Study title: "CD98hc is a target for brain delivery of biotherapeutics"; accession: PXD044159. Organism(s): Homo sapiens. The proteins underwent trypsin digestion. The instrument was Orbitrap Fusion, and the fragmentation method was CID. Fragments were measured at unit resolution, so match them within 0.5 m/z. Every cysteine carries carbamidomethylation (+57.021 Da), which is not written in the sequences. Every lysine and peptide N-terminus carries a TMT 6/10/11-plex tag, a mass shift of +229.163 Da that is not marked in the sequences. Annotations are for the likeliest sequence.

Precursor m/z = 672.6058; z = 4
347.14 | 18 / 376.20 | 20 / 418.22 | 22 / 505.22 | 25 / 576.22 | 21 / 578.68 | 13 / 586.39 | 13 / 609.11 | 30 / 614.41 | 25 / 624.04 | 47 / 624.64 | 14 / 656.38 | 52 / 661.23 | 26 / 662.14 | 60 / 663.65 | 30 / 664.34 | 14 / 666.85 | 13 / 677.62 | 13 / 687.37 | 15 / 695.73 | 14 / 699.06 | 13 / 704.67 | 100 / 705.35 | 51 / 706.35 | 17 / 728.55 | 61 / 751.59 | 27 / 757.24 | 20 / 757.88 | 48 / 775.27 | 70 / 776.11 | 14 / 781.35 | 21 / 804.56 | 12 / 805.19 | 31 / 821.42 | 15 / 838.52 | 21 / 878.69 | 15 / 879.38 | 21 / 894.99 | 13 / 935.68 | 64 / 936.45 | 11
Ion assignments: {"347.14": "y3 +ATR", "418.22": "y4 +A", "505.22": "y5 +S", "576.22": "y6 +A", "705.35": "y7 +E", "894.99": "y16(2+)", "677.62": "y18(3+) +QI", "757.88": "b11(2+)", "879.38": "b13(2+) +DQ", "935.68": "b14(2+) +L", "706.35": "y7 isotope"}
First choice: EPTTQITEEVRDQLLEASAATR
Probability correct: 90%
Chemical formula: C110[13C]4H192N31[15N]O42
Precursor error: -1.3 ppm
Bonds covered: 10 of 21
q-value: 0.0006
Protein's organism: Homo sapiens
Neutral mass: 2686.394 Da
Stretches of unproven order: E1-T4, Q5-I6, T7-R11, D12-Q13, A20-R22